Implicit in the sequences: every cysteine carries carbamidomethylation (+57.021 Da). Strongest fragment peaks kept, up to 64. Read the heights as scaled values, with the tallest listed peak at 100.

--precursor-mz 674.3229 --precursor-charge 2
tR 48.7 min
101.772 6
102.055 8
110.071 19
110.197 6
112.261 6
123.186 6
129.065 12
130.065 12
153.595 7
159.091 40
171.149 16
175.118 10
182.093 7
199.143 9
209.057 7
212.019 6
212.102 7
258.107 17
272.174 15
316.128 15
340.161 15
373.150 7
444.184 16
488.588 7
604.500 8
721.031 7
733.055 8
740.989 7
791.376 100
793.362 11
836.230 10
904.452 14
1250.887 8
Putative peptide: AGEWIPNQYGGR (probable)
Molecular formula: C60H86N18O18
Calculated mass: 1346.6367 Da
Error: -4.1 ppm
Intensity explained: 58%
Protein match: 1,4-alpha-glucan branching enzyme GlgB (glgB, A0A0K2GH17)
Fragment assignments: 175.118 (y(1)), 791.376 (y(7)), 904.452 (y(8)), 129.065 (b(2)), 258.107 (b(3)), 444.184 (b(4)), 212.102 (int. PN), 316.128 (int. EW), 340.161 (int. PNQ), 373.150 (int. GEW), 102.055 (Imm-E), 159.091 (Imm-W)

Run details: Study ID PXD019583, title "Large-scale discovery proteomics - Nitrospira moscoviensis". Sample species: Nitrospira moscoviensis. The sample: run type: fraction series; strain: M-1; genome: NZ_CP011801.1; material: cells; medium: NOB mineral salts medium with nitrite; setting: membrane bioreactor, steady state; extract: soluble protein fraction, high pH reversed-phase fractionated; fraction: high pH fraction 8. Enzyme used for proteolysis: trypsin. The mass spectrometer was Q Exactive.